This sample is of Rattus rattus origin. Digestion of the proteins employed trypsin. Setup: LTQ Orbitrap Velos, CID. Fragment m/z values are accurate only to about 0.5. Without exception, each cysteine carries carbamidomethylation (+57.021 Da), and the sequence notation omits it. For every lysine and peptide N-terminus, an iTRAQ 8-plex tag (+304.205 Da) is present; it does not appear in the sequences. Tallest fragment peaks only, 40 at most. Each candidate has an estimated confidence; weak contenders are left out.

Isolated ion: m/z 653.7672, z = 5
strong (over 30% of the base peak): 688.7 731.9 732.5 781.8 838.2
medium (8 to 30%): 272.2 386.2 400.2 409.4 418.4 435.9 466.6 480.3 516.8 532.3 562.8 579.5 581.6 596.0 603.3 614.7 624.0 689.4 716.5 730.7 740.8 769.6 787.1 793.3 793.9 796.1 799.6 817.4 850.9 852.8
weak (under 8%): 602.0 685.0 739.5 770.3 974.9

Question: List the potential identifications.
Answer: INALTAASEAACLIVSVDETIKNPR, very high

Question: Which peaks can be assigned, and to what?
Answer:
m/z 781.8: y11 2+
m/z 731.9: y10 2+
m/z 838.2: y12 2+
m/z 688.7: y9 2+
m/z 603.3: b3
m/z 716.5: b4
m/z 624.0: b10 2+
m/z 787.1: b13-H2O 2+ or y19-H2O 3+
m/z 516.8: y6 2+
m/z 272.2: y2
m/z 852.8: b14 2+
m/z 817.4: b5
m/z 796.1: b13 2+
m/z 386.2: y3
m/z 466.6: y5 2+
m/z 532.3: b2
m/z 793.3: y19 3+
m/z 581.6: y7 2+
m/z 769.6: y18 3+
m/z 799.6: b5-H2O
m/z 418.4: b1
m/z 739.5: b12 2+
m/z 974.9: y14 2+

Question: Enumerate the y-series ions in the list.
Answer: y2, y3, y5, y6, y7, y9, y10, y11, y12, y14, y18 and y19.

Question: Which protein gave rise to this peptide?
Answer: T-complex protein 1 subunit eta (Cct7, A0A8I6AR12, Rattus norvegicus), residues 500 to 524.